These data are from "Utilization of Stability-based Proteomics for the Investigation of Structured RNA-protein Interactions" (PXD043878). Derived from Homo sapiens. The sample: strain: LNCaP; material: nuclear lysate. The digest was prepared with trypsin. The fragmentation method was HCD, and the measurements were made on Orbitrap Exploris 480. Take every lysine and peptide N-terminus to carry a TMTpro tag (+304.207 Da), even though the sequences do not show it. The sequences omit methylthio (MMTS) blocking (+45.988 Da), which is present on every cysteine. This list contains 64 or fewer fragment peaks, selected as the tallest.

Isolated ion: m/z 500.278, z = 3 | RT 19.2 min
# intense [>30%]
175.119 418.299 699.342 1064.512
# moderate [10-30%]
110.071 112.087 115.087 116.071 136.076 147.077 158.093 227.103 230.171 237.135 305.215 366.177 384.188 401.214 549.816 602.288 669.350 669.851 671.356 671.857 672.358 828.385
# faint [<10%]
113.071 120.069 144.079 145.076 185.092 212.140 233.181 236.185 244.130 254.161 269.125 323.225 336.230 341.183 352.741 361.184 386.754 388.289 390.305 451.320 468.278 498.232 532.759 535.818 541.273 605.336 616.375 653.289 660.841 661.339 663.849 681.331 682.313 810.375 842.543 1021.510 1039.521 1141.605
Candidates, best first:
1) LPREPSNPER 0.99
Mods: only the fixed ones
Elemental formula: C58[13C]7H108N18[15N]2O20
Calculated mass: 1497.8224 Da
Share of listed intensity explained: 53%
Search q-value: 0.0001
Protein match: Eukaryotic translation initiation factor 4B (EIF4B, P23588)
Taxon: Homo sapiens
Order taken from the database: P2-R3, S6-N7, P8-E9
Ions assigned: 112.087 imm(R-NH3), 158.093 y(1)-NH3, 175.119 y(1), 185.092 internal PS, 227.103 internal EP, 254.161 internal PR, 305.215 intact tag, 336.230 b(3)(2+), 361.184 y(9)(3+), 384.188 y(3)-NH3, 390.305 a(1), 401.214 y(3), 418.299 b(1), 498.232 y(4)-NH3, 532.759 y(9)-NH3(2+), 541.273 y(9)(2+), 549.816 b(7)(2+), 602.288 y(5), 681.331 y(6)-H2O, 682.313 y(6)-NH3, 699.342 y(6), 810.375 y(7)-H2O, 828.385 y(7), 1064.512 y(9)-NH3